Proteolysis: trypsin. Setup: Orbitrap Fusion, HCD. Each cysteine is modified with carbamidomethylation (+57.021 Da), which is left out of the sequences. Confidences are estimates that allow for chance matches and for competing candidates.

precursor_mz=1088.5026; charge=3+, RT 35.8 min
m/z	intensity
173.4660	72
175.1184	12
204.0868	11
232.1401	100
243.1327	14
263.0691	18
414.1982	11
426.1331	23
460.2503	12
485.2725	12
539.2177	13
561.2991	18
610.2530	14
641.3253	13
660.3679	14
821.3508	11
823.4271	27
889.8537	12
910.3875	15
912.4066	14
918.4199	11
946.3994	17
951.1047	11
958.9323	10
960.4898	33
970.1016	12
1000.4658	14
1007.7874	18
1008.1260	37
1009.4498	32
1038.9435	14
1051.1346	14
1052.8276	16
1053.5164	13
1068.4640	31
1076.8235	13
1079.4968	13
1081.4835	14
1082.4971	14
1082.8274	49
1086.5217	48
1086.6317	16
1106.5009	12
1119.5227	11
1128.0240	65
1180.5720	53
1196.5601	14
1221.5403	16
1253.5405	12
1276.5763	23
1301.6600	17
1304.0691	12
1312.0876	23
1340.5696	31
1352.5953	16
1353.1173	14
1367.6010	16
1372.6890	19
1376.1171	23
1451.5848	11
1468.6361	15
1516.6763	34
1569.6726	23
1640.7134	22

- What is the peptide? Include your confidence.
  IENGVQACHPTGCGHCLANGGLHYVTLDGR 99%

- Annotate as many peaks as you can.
  175.1184 = y1, 232.1401 = y2, 243.1327 = b2, 414.1982 = b4, 460.2503 = y4, 561.2991 = y5, 641.3253 = b6, 660.3679 = y6, 823.4271 = y7, 889.8537 = b16++, 946.3994 = b17++, 960.4898 = y8, 1000.4658 = y18++, 1007.7874 = y28+++, 1008.1260 = y28+++ M+1, 1009.4498 = b9, 1038.9435 = b19++, 1079.4968 = y20++, 1082.4971 = precursor-H2O+++, 1082.8274 = precursor-NH3+++, 1106.5009 = b10, 1119.5227 = y21-NH3++, 1128.0240 = y21++, 1196.5601 = y22++, 1276.5763 = y23++, 1301.6600 = y12, 1312.0876 = y24++, 1367.6010 = y25-NH3++, 1372.6890 = y13, 1376.1171 = y25++, 1516.6763 = b28++